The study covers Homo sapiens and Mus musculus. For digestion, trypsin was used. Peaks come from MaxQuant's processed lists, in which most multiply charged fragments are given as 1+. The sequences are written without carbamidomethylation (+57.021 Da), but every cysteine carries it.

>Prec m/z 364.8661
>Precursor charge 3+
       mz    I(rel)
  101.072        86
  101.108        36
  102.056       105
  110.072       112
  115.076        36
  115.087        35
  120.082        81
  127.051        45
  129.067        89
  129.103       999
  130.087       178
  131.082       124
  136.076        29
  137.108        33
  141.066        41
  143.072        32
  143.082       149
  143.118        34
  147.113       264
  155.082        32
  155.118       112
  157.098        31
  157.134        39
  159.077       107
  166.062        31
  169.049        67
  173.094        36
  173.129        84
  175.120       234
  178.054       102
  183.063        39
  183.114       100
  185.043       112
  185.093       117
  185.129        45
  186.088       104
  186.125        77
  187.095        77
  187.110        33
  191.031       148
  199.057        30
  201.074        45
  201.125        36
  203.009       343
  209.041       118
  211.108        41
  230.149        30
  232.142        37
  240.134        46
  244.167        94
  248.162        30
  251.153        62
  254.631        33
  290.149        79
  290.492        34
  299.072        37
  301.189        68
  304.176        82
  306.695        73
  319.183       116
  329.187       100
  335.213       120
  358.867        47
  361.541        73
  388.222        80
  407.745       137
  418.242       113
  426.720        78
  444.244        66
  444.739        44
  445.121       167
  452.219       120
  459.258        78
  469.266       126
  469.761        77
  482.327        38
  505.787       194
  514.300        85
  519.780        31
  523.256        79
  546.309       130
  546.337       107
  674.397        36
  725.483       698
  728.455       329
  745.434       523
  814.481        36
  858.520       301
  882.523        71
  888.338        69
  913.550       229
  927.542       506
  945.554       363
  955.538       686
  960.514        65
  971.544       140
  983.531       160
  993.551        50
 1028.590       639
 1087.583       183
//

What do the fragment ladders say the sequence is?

Precursor neutral mass is 1091.576 Da (m/z 364.8661, charge state 3+).

For the y series, read from the C-terminus and start from water plus a proton (19.018):
y1 175.120: +156.102 = R
y2 290.149: +115.029 = D
y3 418.242: +128.093 = K
y4 546.337: +128.095 = K
y5 674.397: +128.060 = Q
y6 745.434: +71.037 = A
y7 858.520: +113.086 = L/I
y8 945.554: +87.034 = S
Delta (MH+ - last y): 147.03 = M(+15.99)

The spectrum is assigned to M(+15.99)SLAQKKDR, calculated mass 1091.576 Da. Caveat: nothing in these steps tells L from I.

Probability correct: 99%
Peak annotations: imm Q (101.072) | imm K (101.108) | y1 (175.120) | y2 (290.149) | y5-NH3^2 (329.187) | p-H2O^3 (358.867) | y3 (418.242) | y4 (546.337) | y5 (674.397) | y6 (745.434) | y7 (858.520) | y8-H2O (927.542) | y8 (945.554)